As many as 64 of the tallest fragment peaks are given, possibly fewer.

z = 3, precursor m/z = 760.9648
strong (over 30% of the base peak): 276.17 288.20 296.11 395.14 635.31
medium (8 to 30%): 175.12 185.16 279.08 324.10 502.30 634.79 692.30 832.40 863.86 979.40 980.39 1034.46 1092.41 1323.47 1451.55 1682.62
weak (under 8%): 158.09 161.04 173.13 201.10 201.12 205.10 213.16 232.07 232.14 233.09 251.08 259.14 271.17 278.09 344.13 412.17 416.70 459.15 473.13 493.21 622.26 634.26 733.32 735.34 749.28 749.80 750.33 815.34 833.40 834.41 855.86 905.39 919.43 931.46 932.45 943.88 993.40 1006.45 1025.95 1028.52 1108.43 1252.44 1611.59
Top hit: C[Carbamidomethyl]YAC[Carbamidomethyl]PMDDTTC[Carbamidomethyl]RDPFDTR
Conf.: 0.99
Other contenders: n/a
PTMs: carbamidomethylation on C1, carbamidomethylation on C4 and carbamidomethylation on C11; Chemical formula: C91H137N27O34S4; Bonds covered: 8 of 17; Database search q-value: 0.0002; From protein: Protein quiver (DPMN_185847, A0A9D4DPE0); Observed mass: 2279.873 Da
Fragment assignments:
175.12 → y1
276.17 → y2
635.31 → y5
634.79 → y10(2+)
692.30 → y11(2+)
863.86 → y14(2+)
943.88 → y15(2+)
979.40 → y16(2+)
324.10 → b2
395.14 → b3
158.09 → y1-NH3
259.14 → y2-NH3
733.32 → y6-NH3
296.11 → a2
232.07 → int(AC[Carbamidomethyl])
344.13 → int(PMD)
459.15 → int(PMDD)

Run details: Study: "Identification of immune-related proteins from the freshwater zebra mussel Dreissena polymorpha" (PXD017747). The origin of the sample is Dreissena polymorpha. The enzyme used for digestion was trypsin. Data were collected on Q Exactive HF.